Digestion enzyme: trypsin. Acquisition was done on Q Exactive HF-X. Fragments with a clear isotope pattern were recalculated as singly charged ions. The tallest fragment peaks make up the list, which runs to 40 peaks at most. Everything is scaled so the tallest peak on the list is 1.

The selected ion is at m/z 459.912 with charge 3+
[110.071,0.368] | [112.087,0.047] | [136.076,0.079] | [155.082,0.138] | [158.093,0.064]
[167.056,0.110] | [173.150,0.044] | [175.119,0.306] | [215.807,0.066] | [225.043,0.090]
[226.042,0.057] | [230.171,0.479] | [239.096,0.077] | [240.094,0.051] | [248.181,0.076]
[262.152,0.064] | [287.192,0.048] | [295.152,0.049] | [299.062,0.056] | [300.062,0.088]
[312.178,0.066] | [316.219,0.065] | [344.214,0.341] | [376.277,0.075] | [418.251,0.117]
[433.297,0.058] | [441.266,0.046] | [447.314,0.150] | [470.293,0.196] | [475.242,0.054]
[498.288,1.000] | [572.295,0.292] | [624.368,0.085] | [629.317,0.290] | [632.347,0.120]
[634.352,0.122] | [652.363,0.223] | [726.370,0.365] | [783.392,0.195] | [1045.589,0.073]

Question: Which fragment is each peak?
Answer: y1 (175.119), y2 (312.178), y3 (475.242), y4 (572.295), y5 (629.317), y6 (726.370), y7 (783.392), b1 (287.192), b2 (344.214), b3 (441.266), b4 (498.288), b6 (652.363), y1-17 (158.093), y2-17 (295.152), b6-18 (634.352), a2 (316.219), a4 (470.293), a6 (624.368), int. GP (155.082), Imm-H (110.071), Imm-R-17 (112.087), Imm-Y (136.076), tag ion (230.171)

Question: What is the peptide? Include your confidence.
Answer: [+229.1629]-GGPGPGPGPYHR
Posterior probability: 99%
Not ruled out: none in contention

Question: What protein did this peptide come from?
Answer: Serine/threonine-protein phosphatase 1 regulatory subunit 10 (PPP1R10, Q96QC0), residues 694 to 705.

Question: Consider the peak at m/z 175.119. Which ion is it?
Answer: The ion y1 gives the peak at m/z 175.119; it corresponds to the last residue (R), charge 1+.